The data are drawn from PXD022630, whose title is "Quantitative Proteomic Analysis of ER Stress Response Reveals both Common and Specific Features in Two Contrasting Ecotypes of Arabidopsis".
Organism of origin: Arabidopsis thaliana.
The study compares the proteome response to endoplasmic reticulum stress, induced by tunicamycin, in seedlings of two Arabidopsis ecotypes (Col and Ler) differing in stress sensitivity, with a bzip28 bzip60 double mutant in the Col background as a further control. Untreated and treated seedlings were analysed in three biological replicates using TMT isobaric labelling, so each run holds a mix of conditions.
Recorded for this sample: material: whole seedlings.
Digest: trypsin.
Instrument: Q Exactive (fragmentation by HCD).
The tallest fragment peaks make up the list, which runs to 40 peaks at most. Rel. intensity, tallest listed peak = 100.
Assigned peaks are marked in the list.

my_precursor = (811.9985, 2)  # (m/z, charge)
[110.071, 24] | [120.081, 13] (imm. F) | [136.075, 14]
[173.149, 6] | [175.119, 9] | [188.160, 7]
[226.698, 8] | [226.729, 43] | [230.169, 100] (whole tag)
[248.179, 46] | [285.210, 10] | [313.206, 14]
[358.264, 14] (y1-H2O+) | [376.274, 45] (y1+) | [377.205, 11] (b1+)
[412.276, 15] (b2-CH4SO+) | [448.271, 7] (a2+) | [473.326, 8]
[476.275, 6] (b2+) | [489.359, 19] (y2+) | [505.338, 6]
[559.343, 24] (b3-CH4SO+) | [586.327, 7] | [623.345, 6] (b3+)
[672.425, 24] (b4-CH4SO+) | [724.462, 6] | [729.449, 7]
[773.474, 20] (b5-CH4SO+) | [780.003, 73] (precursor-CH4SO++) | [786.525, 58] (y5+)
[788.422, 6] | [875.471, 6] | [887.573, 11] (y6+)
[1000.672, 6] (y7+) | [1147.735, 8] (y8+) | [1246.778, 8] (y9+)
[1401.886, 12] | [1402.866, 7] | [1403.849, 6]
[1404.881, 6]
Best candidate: [+229.1629]-M[+15.9949]VFLTPTVIK[+229.1629], 99%
Modifications: a TMT 6/10/11-plex tag on the N-terminus, oxidation on M1 and a TMT 6/10/11-plex tag on K10; Molecular formula: C71[13C]8H133N13[15N]2O18S; Theoretical neutral mass: 1621.9883 Da; Matched intensity: 64%; Bonds covered: 7 of 9; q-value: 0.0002; Residues whose order the peaks leave open: P6-V8